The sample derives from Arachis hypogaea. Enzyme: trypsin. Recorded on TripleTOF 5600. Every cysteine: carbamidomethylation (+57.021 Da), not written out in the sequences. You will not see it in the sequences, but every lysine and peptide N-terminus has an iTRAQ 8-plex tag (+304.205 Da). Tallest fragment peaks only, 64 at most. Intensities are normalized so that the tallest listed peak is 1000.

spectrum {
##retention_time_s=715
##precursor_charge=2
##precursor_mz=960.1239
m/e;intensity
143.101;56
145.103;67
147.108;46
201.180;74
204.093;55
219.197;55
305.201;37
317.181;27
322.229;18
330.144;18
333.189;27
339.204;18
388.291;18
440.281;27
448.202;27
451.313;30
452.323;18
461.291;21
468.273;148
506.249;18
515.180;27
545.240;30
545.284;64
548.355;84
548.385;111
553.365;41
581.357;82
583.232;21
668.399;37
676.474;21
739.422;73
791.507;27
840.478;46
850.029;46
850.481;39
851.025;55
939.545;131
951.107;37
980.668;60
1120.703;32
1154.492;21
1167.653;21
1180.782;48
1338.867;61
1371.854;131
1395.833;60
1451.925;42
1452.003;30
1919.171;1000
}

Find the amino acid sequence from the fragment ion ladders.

The precursor has m/z 960.1239 and charge 2+, which gives a neutral mass of 1918.233 Da.

y-ion series, C-terminus onward, starting at 19.018 (water plus a proton):
y1 451.313: +432.295 = K(+304.21)
y3 980.668: +529.355 = a mass that would fit K(+304.21) + P
y5 1180.782: +200.114 = a mass that would fit L/I + S, or T + V
y7 1338.867: +158.085 = a mass that would fit A + S, or G + T
Gap between the last y ion and the whole peptide (MH+): 580.37 = a gap of unknown composition

b fragments, read from the N-terminus, starting with one proton (1.007):
b1 468.273: +467.266 = Y with the terminal +304.21
b2 581.357: +113.084 = L/I
b3 668.399: +87.042 = S
b4 739.422: +71.023 = A
b5 840.478: +101.056 = T
b6 939.545: +99.067 = V
b7 1371.854: +432.309 = K(+304.21)
Step from the last b ion to MH+ less water: 529.38 = a gap of unknown composition

b 1371.854 plus y 451.313 differs from the neutral mass plus two protons by 97.08 = P

The match is YLSATVKPK (calculated mass 1918.202 Da). Caveat: nothing in these steps tells L from I.

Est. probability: 99%
Annotation: a1 at 440.281, y1 at 451.313, b1 at 468.273, a2 at 553.365, b2 at 581.357, b3 at 668.399, b4 at 739.422, b5 at 840.478, b6 at 939.545, precursor-H2O^2 at 951.107, y3 at 980.668, y5 at 1180.782, y7 at 1338.867, b7 at 1371.854, y8 at 1451.925